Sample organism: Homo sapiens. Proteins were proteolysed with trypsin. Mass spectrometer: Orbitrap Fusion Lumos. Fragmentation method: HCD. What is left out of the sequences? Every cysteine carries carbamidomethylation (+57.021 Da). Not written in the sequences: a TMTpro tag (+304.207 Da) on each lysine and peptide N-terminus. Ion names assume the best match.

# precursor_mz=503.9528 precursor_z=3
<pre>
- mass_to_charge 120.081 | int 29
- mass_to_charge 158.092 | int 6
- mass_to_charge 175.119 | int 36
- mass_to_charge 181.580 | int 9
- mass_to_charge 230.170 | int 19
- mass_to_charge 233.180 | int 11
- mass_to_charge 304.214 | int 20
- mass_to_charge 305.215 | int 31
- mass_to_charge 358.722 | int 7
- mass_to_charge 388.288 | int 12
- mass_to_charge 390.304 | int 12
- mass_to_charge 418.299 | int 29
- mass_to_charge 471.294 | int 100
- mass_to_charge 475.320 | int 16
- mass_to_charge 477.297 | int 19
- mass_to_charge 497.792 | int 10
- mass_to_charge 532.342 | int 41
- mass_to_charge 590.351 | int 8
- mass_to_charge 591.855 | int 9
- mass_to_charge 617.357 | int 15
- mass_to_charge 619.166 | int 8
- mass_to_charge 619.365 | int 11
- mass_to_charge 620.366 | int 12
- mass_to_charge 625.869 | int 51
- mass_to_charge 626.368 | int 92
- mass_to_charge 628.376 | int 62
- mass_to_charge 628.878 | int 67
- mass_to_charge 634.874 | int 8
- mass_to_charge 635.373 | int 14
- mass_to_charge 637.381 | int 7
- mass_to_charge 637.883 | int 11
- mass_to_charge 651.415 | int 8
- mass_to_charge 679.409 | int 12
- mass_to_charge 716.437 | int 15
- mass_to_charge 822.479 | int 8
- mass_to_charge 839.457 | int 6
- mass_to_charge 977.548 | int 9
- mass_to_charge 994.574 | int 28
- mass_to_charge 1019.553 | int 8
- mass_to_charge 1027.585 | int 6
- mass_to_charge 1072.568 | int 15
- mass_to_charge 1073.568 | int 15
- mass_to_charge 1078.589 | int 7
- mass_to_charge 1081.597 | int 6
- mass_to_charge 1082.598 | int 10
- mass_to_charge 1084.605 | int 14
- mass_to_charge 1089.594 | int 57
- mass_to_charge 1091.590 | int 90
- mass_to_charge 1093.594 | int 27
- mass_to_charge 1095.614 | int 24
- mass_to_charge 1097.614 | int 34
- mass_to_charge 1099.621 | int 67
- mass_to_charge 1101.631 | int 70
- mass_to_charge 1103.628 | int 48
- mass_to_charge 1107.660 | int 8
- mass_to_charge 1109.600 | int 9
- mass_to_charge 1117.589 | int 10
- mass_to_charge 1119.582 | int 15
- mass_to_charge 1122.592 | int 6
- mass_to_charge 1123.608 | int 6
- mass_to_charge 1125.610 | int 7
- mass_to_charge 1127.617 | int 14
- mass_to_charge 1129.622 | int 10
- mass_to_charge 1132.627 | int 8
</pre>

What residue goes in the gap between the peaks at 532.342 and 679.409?
A difference of 147.067 is observed; it matches phenylalanine (F), residue mass 147.068.

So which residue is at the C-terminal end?
Residue: arginine (R).

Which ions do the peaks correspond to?
175.119 → y_1 +R
304.214 → y_2^2 +K
418.299 → b_1 +L
475.320 → b_2 +G
532.342 → b_3 +G
679.409 → b_4 +F
158.092 → y_1-NH3
994.574 → y_7-H3PO4
497.792 → y_7-H3PO4^2
390.304 → a_1
651.415 → a_4
471.294 → p-H3PO4^3
120.081 → imm F
305.215 → cleaved tag

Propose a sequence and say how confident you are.
1) LGGFGS[+79.9663]KR (near certain)

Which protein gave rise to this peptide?
Chromodomain-helicase-DNA-binding protein 4 (CHD4, Q14839), residues 298 to 305.

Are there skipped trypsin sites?
1 in total, after K7.